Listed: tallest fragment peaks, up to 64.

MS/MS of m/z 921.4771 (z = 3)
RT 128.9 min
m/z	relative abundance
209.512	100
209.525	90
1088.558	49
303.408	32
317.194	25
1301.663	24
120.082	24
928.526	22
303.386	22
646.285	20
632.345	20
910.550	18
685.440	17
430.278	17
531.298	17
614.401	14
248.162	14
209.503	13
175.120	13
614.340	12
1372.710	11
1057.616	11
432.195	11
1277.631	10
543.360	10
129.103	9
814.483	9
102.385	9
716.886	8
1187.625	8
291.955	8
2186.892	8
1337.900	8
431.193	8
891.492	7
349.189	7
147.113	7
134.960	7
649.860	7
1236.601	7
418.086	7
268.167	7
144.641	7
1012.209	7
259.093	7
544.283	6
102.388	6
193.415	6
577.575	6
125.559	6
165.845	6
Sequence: KM(ox)AALTPGFTGADIANVC(cam)NEAALIAAR (firm, 99%)
Mods: oxidation on M2 and carbamidomethylation on C18 | Mass error: +7.4 ppm | Bonds covered: 15 of 26 | Protein's organism: Drosophila melanogaster | Precursor neutral mass: 2761.409 Da
Peak assignments:
175.120	y(1)
317.194	y(3)
430.278	y(4)
543.360	y(5)
614.401	y(6)
685.440	y(7)
814.483	y(8)
928.526	y(9)
1088.558	y(10)
1187.625	y(11)
1301.663	y(12)
1372.710	y(13)
531.298	b(5)
632.345	b(6)
1277.631	b(13)
614.340	b(6)-18
120.082	immonium F

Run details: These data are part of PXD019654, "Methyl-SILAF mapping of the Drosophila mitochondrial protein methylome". Sample origin: Drosophila melanogaster. Proteolytic enzyme: trypsin. The technique used to fragment the peptides was HCD.